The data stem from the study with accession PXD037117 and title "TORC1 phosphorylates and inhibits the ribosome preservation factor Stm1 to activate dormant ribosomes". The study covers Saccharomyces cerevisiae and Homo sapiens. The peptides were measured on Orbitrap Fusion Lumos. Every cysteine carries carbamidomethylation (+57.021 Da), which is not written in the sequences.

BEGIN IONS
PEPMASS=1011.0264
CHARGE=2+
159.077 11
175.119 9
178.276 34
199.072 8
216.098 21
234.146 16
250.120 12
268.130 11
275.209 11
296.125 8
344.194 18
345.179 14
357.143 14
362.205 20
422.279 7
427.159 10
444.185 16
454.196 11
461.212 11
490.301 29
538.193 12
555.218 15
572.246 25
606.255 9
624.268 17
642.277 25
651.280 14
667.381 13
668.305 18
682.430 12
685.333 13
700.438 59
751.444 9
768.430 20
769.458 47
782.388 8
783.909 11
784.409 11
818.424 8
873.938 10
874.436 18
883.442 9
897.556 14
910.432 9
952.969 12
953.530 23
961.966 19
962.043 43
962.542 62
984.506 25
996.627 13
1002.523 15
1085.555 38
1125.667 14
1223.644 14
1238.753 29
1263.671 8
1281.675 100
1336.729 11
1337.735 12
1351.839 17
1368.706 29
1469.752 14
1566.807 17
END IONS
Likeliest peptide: TNNNQILEVKS[Phospho]PIKQSK, probability 99%
Modified residues: phosphorylation on S11
Theoretical neutral mass: 2020.0354 Da
Intensity explained: 49%
Cleavages seen: 9 of 16
Observed mass: 2020.038 Da
Fragment assignments: 199.072: b2-NH3, 216.098: b2, 234.146: y2, 344.194: y3-H2O, 345.179: y3-NH3, 362.205: y3, 427.159: b4-NH3, 444.185: b4, 490.301: y4, 555.218: b5-NH3, 572.246: b5, 668.305: b6-NH3, 682.430: y6-H2O, 685.333: b6, 700.438: y6, 769.458: y7-H3PO4, 897.556: y8-H3PO4, 910.432: b8-NH3, 962.043: precursor-H3PO4++, 962.542: precursor-H3PO4++ isotope, 996.627: y9-H3PO4, 1002.523: precursor-NH3++, 1125.667: y10-H3PO4, 1223.644: y10, 1238.753: y11-H3PO4, 1336.729: y11, 1337.735: y11 isotope, 1351.839: y12-H3PO4